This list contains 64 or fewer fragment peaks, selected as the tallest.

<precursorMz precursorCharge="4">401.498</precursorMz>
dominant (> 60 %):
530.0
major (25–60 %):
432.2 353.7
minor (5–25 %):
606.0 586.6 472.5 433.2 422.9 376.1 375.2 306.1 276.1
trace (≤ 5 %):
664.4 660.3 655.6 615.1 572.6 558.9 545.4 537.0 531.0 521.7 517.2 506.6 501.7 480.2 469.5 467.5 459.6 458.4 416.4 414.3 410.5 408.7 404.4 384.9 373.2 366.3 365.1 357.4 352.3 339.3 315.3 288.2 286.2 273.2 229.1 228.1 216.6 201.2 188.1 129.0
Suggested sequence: VKIRPHLVDLGVKE (confidence 99%)
Mods: none; Molecular formula: C73H127N21O19; Source protein: Alcohol dehydrogenase 4 (adh4, Q09669); Protein positions: 373-386; Precursor neutral mass: 1601.963 Da; Residues whose order the peaks leave open: V1-K2, I3-H6, K13-E14
Marked peaks:
y4(2+): 216.6
b2: 228.1
y5(2+): 273.2
y2: 276.1
b9(3+): 353.7
b6(2+): 366.3
y3: 375.2
b7(2+): 422.9
y4: 432.2
y4 13C: 433.2
b8(2+): 472.5
b9(2+): 530.0
b10(2+): 586.6
b11(2+): 615.1
y6: 660.3

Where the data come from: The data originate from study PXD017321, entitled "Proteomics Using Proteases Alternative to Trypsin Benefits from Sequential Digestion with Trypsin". Organism: Schizosaccharomyces pombe OY26. The sample: strain: oy26; material: whole cell lysate; extract: in-gel digest with GluC. The proteins had been digested by Glu-C. Fragmentation by CID; spectra measured on LTQ Orbitrap Elite. MS2 resolution: low (0.5 m/z tolerance).